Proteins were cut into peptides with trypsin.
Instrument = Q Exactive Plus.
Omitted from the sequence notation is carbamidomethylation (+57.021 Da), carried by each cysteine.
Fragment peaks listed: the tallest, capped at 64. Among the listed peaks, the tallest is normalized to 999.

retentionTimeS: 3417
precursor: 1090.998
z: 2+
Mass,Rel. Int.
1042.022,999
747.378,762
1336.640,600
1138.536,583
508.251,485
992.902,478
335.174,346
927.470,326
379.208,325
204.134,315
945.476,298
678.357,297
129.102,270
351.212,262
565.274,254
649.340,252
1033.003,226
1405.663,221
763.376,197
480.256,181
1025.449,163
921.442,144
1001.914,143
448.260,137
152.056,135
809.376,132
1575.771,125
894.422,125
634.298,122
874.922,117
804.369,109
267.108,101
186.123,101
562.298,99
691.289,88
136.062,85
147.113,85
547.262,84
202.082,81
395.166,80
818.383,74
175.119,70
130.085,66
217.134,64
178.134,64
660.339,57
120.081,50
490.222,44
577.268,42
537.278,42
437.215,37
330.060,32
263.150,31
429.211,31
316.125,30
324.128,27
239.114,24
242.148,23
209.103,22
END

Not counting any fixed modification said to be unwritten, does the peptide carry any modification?
Yes, as follows: phosphorylation on S8.

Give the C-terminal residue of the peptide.
It is lysine (K).

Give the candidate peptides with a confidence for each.
LGAHEGLS[Phospho]PTPFMNSNLMGK - almost certain, 99%

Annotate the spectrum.
147.113 [y1 +K] | 204.134 [y2 +G] | 335.174 [y3 +M] | 448.260 [y4 +L] | 562.298 [y5 +N] | 649.340 [y6 +S] | 763.376 [y7 +N] | 894.422 [y8 +M] | 1138.536 [y10 +PF] | 1336.640 [y12 +PT] | 242.148 [b3 +LGA] | 379.208 [b4 +H] | 508.251 [b5 +E] | 565.274 [b6 +G] | 678.357 [b7 +L] | 129.102 [y1-H2O] | 130.085 [y1-NH3] | 186.123 [y2-H2O] | 1405.663 [y13-H3PO4] | 1575.771 [y15-H3PO4] | 921.442 [y17-H3PO4++] | 547.262 [b6-H2O] | 660.339 [b7-H2O] | 747.378 [b8-H3PO4] | 945.476 [b10-H3PO4] | 1025.449 [b10-H2O] | 818.383 [b16-H3PO4++] | 874.922 [b17-H3PO4++] | 351.212 [a4] | 480.256 [a5] | 537.278 [a6] | 202.082 [internal NS] | 209.103 [internal AH] | 239.114 [internal HE-CO] | 267.108 [internal HE] | 316.125 [internal NSN] | 324.128 [internal HEG] | 395.166 [internal GAHE] | 429.211 [internal NSNL] | 437.215 [internal HEGL] | 691.289 [internal PFMNSN] | 120.081 [immonium F]

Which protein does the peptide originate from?
Transcription factor 12 (TCF12, Q99081), residues 91 to 110.

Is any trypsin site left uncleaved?
No, none.

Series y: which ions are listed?
y1, y2, y3, y4, y5, y6, y7, y8, y10 and y12.